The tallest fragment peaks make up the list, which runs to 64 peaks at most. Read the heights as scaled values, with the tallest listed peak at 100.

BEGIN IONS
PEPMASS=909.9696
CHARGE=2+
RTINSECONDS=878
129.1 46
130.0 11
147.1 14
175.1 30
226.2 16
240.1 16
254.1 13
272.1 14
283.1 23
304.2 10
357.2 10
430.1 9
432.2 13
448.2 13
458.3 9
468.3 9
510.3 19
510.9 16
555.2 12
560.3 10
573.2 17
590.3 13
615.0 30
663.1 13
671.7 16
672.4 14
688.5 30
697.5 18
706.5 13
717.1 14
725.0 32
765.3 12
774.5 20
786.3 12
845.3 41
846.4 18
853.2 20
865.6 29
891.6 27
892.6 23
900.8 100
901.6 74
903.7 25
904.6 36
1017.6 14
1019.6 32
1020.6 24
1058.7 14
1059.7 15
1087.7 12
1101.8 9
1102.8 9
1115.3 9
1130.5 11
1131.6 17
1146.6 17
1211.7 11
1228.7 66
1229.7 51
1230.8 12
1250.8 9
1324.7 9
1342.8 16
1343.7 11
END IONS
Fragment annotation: 175.1 -> y(1) +R | 304.2 -> y(2) +E | 432.2 -> y(3) +K | 560.3 -> y(4) +Q | 688.5 -> y(5) +K | 1017.6 -> y(8) +TLD | 1229.7 -> y(10) +PN[Deamidated] | 1343.7 -> y(11) +N | 672.4 -> y(11)^2 | 774.5 -> y(13)^2 +GF | 272.1 -> b(3) +LGT | 590.3 -> b(6) +GFN | 1131.6 -> b(11) | 1211.7 -> y(10)-H2O | 254.1 -> b(3)-H2O | 458.3 -> b(5)-H2O | 573.2 -> b(6)-NH3 | 900.8 -> precursor-H2O^2 | 1230.8 -> y(10) iso1
Interpretation: LGTGFNPN[Deamidated]TLDKQKER
Conf.: weak, 60%
Lower-ranked matches: LGTGFN[Deamidated]PNTLDKQKER, very weak, 35%
Neutral mass: 1817.925 Da

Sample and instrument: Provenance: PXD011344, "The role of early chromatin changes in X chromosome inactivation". The sample originates from Mus musculus. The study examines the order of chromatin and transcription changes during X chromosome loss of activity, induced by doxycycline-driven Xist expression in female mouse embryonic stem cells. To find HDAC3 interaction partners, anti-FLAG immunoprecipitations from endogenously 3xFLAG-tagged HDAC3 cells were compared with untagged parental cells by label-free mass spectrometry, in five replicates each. The sample: strain: TX1072 female embryonic stem cell line or derived clone; material: embryonic stem cell nuclear extract; extract: anti-FLAG immunoprecipitation, on-bead digest. Proteins were digested with trypsin. Instrument used: Orbitrap Fusion. Fragmentation used: HCD. The fragment scans are low resolution (about ±0.5 m/z).